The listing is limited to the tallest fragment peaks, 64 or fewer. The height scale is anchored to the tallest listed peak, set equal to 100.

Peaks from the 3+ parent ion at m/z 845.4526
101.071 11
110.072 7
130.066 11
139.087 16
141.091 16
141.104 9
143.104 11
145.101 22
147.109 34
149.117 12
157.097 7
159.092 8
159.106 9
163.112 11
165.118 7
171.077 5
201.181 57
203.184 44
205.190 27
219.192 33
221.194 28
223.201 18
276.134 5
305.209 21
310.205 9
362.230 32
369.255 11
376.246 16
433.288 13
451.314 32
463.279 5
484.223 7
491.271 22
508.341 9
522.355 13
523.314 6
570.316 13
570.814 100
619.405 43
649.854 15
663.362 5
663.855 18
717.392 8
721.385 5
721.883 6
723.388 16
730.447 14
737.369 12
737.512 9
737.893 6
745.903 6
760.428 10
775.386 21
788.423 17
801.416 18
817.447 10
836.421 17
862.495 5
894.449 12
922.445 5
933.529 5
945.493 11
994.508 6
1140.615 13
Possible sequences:
#1 [+304.2054]-K[+304.2054]QC[+57.0215]DWFQADQPAK[+304.2054]	confident, 99%
Modified residues: an iTRAQ 8-plex tag on the N-terminus, an iTRAQ 8-plex tag on K1, carbamidomethylation on C3 and an iTRAQ 8-plex tag on K13 | Theoretical neutral mass: 2533.3516 Da | Intensity explained: 34% | Residues whose order the peaks leave open: C3-D4, F6-Q7
What each peak is:
| m/z | ion |
|---|---|
| 101.071 | Q immonium |
| 159.092 | W immonium |
| 305.209 | intact tag |
| 310.205 | y3++ |
| 369.255 | b1++ |
| 433.288 | b2++ |
| 451.314 | y1 |
| 522.355 | y2 |
| 570.814 | b4++ |
| 619.405 | y3 |
| 663.855 | b5++ |
| 730.447 | y4-NH3 |
| 737.512 | b1 |
| 801.416 | b7++ |
| 862.495 | y5 |
| 894.449 | b9++ |
| 933.529 | y6 |
| 1140.615 | b4 |

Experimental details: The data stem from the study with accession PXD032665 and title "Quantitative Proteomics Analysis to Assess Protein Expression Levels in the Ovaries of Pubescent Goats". In terms of species, the sample is from Capra hircus. Sample conditions: strain: Anhui white goat; material: ovary; itraq mix: prepubertal and pubertal ovaries. The protease used was trypsin. Acquisition was done on Q Exactive HF.